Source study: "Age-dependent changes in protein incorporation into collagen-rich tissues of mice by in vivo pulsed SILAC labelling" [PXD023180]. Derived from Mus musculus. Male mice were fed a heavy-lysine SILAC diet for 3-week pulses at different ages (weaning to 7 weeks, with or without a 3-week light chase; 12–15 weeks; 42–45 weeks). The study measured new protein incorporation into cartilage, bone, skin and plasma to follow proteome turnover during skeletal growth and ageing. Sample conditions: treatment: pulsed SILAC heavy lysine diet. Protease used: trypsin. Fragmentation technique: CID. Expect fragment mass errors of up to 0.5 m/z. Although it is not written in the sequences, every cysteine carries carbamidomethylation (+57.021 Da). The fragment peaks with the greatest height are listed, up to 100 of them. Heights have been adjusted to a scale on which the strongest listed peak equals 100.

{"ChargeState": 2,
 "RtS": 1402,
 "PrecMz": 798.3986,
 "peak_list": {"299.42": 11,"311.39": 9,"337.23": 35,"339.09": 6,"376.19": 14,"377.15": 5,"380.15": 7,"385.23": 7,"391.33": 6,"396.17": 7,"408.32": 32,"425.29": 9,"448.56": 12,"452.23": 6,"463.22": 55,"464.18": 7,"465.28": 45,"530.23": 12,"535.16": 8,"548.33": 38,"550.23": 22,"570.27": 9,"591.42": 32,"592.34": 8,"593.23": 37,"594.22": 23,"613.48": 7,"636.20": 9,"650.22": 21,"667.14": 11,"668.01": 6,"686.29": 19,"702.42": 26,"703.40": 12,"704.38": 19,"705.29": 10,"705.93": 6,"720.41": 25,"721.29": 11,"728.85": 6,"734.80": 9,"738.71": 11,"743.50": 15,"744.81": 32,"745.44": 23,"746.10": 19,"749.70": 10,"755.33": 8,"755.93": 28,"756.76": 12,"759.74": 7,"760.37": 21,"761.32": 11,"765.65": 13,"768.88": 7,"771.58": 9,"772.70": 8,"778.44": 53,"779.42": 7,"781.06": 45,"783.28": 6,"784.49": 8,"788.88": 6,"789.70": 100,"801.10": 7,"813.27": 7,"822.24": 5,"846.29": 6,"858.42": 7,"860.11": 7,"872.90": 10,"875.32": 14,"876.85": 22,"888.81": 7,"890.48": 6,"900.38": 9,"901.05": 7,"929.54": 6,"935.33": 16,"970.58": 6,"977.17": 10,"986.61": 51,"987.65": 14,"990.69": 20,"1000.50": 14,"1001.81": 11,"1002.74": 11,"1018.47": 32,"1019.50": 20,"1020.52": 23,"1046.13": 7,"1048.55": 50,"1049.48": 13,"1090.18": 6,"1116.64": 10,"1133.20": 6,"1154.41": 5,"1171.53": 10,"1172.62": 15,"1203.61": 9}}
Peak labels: y4 (376.19), y5 +S (463.22), y6 +Q (591.42), y7 +L (704.38), y9 +QP (929.54), y10 +G (986.61), y12 +GQ (1171.53), b4 (425.29), y8-NH3 (784.49), b3-NH3 (337.23), b4-NH3 (408.32), b6-NH3 (593.23), b7-NH3 (650.22), b8-NH3 (778.44), b11-NH3 (1116.64), b12-NH3 (1203.61), y9++ or b5-NH3 (465.28), prec-H2O++ (789.70), y7 iso1 (705.29), b8-NH3 iso1 (779.42)
Match: QPQAGQGQPLQSGSGR
P(correct): 99%
Not ruled out: n/a
Formula: C64H106N24O24
Precursor mass error: +0.9 ppm
Cleavages seen: 7 of 15
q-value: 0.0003
Order not fixed by the main ion series: Q1-A4, G5-Q6, Q8-P9, G13-R16